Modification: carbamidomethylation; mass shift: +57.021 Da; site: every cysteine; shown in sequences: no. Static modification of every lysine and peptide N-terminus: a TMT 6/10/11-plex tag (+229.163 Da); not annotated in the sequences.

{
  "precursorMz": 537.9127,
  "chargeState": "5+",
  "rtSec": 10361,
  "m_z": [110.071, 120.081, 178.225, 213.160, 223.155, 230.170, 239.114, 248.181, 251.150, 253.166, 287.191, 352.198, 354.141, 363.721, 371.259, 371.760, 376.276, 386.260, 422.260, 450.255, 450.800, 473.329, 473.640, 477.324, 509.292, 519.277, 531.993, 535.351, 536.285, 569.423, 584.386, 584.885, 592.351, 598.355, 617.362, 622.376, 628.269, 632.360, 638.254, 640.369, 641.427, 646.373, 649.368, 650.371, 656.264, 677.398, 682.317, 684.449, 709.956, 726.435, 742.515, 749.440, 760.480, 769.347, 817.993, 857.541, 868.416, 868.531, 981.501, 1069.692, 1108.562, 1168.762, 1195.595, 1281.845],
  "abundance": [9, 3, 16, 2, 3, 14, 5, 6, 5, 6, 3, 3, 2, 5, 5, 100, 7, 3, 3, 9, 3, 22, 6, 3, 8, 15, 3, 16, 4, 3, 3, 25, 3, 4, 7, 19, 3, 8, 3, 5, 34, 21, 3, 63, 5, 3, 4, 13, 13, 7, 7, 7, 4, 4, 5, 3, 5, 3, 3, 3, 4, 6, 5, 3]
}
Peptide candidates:
1) GYSLVSGGTDTHLVLVDLRPK, near certain, 99%
Elemental formula: C115[13C]8H203N29[15N]2O35
Matched intensity: 78%
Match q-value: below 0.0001
Residues the ladder does not order: S3-L4, G8-T9, L15-V16, L18-R19
Interpreted peaks: imm. H 110.071, int(LV) 213.160, int(HL-CO) 223.155, intact tag 230.170, int(TH) 239.114, int(HL) 251.150, b1 287.191, int(THL) 352.198, int(DTH) 354.141, y4 2+ 371.760, y1 376.276, a2 422.260, b2 450.255, y2 473.329, y10 3+ 473.640, a3 509.292, b3-H2O 519.277, y7 2+ 535.351, y8 2+ 584.885, y14 3+ 598.355, y15 3+ 617.362, a4 622.376, b4-H2O 632.360, y9 2+ 641.427, y16 3+ 646.373, b4 650.371, y10 2+ 709.956, y4 742.515, b5 749.440, y11 2+ 760.480, y12 2+ 817.993, y5 857.541, y7 1069.692, y8 1168.762, y9 1281.845

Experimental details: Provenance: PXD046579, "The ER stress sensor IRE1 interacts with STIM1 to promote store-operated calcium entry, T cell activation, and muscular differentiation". The sample was taken from Mus musculus. Recorded for this sample: strain: mouse embryonic fibroblasts; material: cells; medium: 25 mM glucose medium; extract: Fe-NTA phosphopeptide enrichment; mixed genotypes: IRE1 knockout and IRE1 knockout with IRE1-HA re-expression. enzyme=trypsin. Spectra were recorded on Orbitrap Fusion Lumos using HCD fragmentation.